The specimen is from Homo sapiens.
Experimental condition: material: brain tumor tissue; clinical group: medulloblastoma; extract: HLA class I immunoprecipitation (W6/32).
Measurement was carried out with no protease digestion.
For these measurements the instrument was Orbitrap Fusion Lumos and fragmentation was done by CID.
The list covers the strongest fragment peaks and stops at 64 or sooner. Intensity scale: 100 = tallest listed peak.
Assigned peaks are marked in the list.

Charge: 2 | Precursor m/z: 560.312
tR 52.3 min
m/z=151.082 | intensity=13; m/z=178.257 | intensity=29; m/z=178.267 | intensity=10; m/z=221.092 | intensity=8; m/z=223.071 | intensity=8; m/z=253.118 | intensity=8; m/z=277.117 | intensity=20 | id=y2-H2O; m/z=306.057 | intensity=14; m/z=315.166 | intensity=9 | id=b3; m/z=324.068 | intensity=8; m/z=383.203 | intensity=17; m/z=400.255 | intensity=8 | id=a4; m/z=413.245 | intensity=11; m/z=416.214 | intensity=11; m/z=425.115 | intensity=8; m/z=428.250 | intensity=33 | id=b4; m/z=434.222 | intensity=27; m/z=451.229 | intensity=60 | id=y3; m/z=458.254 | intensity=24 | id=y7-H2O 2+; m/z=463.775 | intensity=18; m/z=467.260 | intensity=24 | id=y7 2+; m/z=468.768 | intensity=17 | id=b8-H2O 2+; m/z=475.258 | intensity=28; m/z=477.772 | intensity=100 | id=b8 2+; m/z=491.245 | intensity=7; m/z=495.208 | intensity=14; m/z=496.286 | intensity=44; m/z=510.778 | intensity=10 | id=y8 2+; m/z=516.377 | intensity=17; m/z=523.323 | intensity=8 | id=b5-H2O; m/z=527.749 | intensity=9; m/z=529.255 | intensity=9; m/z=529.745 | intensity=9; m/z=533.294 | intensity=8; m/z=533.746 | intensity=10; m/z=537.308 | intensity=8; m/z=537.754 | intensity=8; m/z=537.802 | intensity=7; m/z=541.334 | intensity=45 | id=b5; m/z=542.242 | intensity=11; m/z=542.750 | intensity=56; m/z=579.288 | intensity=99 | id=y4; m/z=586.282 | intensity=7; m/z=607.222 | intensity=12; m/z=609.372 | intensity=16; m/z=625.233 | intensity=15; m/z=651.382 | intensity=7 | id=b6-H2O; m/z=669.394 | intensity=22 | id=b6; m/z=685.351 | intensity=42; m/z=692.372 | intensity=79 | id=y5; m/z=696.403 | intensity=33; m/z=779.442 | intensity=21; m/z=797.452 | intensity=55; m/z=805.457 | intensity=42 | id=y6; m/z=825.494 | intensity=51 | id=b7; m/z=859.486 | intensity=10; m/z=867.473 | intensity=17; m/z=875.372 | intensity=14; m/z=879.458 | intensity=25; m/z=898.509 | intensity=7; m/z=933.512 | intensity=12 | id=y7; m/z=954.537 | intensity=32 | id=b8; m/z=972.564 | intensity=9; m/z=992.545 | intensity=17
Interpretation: VSQLIQREF
Assignment confidence: 99%
Alternative assignments: none found
Formula: C50H82N14O15
Species: Homo sapiens
Precursor neutral mass: 1118.609 Da